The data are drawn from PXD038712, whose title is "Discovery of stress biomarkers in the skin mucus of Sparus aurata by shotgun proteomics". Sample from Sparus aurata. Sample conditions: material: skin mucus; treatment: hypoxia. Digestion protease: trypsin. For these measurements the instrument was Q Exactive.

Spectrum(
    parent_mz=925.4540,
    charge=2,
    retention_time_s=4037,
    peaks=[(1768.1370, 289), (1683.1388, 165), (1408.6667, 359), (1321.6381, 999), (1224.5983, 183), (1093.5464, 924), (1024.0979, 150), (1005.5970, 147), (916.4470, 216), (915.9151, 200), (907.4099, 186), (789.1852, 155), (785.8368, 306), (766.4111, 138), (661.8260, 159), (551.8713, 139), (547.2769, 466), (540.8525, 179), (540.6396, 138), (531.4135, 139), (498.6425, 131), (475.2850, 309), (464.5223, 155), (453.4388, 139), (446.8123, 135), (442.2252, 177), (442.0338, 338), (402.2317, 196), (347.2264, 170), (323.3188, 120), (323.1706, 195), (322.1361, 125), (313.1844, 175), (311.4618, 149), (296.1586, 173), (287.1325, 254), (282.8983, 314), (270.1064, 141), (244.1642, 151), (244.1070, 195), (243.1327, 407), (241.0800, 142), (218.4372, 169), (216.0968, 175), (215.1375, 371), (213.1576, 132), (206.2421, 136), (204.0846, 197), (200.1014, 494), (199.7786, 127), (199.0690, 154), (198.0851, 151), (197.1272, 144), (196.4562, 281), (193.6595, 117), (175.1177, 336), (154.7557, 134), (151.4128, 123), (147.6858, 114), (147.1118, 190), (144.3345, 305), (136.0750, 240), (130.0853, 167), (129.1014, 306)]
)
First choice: EIAQSPMPTEYQGATVK
ID confidence: 99%
Could also be: none in contention
Bonds covered: 8 of 16; Protein's organism: Sparus aurata; Observed mass: 1848.893 Da; Order not shown by the fragments: E1-I2, A3-Q4, P6-M7, P8-E10, Y11-Q12, G13-A14, T15-V16
Peak identities: 129.1014 -> y1-H2O | 130.0853 -> y1-NH3 | 136.0750 -> imm Y | 147.1118 -> y1 | 215.1375 -> a2 | 243.1327 -> b2 | 287.1325 -> internal-AQS | 296.1586 -> b3-H2O | 313.1844 -> internal-IAQ | 347.2264 -> y3 | 442.2252 -> b4 | 475.2850 -> y5 | 547.2769 -> y10²⁺ | 766.4111 -> y7 | 916.4470 -> parent-H2O²⁺ | 1093.5464 -> y10 | 1321.6381 -> y12 | 1408.6667 -> y13